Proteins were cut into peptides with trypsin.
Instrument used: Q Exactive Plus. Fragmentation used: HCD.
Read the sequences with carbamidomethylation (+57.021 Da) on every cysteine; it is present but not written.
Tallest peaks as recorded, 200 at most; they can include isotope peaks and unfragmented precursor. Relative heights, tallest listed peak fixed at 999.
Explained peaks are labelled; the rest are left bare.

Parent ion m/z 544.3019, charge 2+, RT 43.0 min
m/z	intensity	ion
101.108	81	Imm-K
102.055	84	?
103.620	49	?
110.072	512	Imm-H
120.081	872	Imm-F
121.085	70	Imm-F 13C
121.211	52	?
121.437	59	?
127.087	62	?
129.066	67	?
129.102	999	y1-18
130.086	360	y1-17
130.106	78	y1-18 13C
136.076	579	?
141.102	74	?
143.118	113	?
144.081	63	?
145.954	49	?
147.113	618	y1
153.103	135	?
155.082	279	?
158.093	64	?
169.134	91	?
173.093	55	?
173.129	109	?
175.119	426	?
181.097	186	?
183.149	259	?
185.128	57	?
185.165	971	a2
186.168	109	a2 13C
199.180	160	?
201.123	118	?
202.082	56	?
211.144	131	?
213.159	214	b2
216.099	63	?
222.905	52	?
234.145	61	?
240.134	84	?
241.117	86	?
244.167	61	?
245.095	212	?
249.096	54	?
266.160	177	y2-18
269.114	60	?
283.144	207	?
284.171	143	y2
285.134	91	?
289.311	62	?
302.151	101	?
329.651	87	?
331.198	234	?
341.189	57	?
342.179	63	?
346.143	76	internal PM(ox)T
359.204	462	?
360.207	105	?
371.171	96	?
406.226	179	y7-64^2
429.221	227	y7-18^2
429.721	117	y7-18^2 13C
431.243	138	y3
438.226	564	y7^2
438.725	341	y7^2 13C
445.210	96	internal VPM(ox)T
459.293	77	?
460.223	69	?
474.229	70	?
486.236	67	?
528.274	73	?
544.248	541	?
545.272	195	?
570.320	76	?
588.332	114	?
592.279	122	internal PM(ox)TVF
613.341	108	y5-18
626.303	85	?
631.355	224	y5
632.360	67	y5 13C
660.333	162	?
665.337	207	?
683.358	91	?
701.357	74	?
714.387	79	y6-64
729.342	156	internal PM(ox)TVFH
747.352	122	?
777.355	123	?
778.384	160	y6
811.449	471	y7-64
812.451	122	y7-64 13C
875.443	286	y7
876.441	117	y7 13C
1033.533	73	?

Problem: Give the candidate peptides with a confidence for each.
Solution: LVPM(ox)TVFHK [secure]

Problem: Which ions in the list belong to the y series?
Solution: y1, y2, y3, y5, y6 and y7.

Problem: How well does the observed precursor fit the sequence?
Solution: Error in ppm: -0.3 (calculated m/z 544.3021).

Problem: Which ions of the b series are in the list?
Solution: b2.

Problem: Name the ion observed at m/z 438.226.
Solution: The ion observed at m/z 438.226 is y7^2. It represents the last 7 residues (PMTVFHK), charge 2+.